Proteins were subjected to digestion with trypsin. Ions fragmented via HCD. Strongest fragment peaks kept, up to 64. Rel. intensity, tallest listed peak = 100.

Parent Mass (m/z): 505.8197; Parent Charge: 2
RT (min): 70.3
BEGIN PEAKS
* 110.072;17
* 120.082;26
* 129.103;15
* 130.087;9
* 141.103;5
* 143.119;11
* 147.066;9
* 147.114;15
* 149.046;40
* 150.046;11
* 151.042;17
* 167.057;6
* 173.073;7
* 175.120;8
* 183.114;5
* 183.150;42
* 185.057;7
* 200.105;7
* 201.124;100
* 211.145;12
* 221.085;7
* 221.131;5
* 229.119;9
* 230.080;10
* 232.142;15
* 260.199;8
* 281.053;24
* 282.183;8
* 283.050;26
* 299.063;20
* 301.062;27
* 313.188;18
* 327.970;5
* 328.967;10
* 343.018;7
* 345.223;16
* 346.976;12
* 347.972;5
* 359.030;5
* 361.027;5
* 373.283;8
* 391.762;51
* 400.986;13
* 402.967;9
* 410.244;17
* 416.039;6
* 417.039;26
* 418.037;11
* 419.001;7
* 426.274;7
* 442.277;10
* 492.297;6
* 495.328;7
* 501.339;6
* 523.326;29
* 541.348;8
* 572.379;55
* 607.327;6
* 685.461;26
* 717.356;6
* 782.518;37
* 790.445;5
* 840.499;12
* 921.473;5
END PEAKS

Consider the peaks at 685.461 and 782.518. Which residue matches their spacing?
Between the peaks lies a gap of 97.057, matching proline (P), for which the residue mass is 97.053.

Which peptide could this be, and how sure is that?
DLPIAQLIK
P(correct): 0.99

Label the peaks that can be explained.
| m/z | ion |
|---|---|
| 129.103 | y1-H2O |
| 130.087 | y1-NH3 |
| 147.114 | y1 |
| 201.124 | a2 |
| 229.119 | b2 |
| 260.199 | y2 |
| 282.183 | int. PIA |
| 313.188 | int. IAQ |
| 373.283 | y3 |
| 391.762 | y7^2 |
| 410.244 | int. PIAQ |
| 426.274 | int. IAQL |
| 501.339 | y4 |
| 523.326 | int. PIAQL |
| 572.379 | y5 |
| 685.461 | y6 |
| 782.518 | y7 |